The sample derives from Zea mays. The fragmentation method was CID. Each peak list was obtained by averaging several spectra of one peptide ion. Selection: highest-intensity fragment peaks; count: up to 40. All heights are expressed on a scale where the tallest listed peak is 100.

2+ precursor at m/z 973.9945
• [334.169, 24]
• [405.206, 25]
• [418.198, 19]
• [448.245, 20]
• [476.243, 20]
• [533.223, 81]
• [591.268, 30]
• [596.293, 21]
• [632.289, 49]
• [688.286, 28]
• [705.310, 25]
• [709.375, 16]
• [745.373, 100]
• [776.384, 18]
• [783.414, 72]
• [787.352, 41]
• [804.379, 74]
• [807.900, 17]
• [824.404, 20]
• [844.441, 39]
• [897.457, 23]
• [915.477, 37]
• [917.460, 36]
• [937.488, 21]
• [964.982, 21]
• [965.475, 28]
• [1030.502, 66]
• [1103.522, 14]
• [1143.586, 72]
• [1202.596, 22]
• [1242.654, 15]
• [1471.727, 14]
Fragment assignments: 418.198 y4 | 533.223 y5 +D | 632.289 y6 +V | 745.373 y7 +L | 844.441 y8 +V | 915.477 y9 +A | 1030.502 y10 +D | 1143.586 y11 +I | 1242.654 y12 +V | 1471.727 y14 +DN | 334.169 b3 +YGL | 405.206 b4 +A | 476.243 b5 +A | 591.268 b6 +D | 705.310 b7 +N | 804.379 b8 +V | 917.460 b9 +I | 1103.522 b11 +DA | 1202.596 b12 +V | 897.457 y9-H2O | 688.286 b7-NH3 | 787.352 b8-NH3 | 448.245 a5 | 776.384 a8 | 964.982 precursor-H2O++ | 965.475 precursor-NH3++
Assignment: YGLAADNVIDAVLVDADGR
Probability: 99%
Modified residues: none; Elemental formula: C84H135N23O30; Bond coverage: 13 of 18; Order taken from the database: Y1-L3, A16-R19